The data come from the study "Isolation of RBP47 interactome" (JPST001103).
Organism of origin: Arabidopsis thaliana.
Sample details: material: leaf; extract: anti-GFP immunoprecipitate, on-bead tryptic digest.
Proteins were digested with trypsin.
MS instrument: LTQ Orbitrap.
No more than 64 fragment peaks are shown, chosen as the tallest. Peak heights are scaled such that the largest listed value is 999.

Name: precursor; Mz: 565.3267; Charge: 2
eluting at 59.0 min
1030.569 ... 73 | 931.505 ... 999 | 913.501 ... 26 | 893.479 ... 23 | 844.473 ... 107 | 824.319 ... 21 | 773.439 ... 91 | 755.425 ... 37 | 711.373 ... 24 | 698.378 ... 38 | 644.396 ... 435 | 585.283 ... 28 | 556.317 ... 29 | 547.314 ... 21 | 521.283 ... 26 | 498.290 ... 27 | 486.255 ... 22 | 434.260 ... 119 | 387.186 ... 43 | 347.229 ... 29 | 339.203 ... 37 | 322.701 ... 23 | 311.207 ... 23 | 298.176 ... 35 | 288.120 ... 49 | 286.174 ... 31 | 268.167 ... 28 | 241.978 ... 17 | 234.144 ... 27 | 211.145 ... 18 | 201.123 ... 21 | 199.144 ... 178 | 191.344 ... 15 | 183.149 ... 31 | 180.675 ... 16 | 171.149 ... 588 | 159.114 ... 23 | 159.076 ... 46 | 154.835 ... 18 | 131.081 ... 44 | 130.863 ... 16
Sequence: VVSAEPISLSK [very strong, 99%]
Modified residues: none; Mass error: -0.2 ppm; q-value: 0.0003; Measured neutral mass: 1128.639 Da
Peak annotations:
131.081  SA-CO internal
159.076  SA internal
171.149  a2+
183.149  PI-CO internal
199.144  b2+
201.123  IS internal
211.145  PI internal
234.144  y2+
268.167  b3-H2O+
286.174  b3+
288.120  SAE internal
298.176  PIS internal
322.701  y6++
339.203  b4-H2O+
347.229  y3+
387.186  VSAE internal
434.260  y4+
486.255  b5+
498.290  PISLS internal
556.317  p-H2O++
644.396  y6+
755.425  y7-H2O+
773.439  y7+
844.473  y8+
913.501  y9-H2O+
931.505  y9+
1030.569  y10+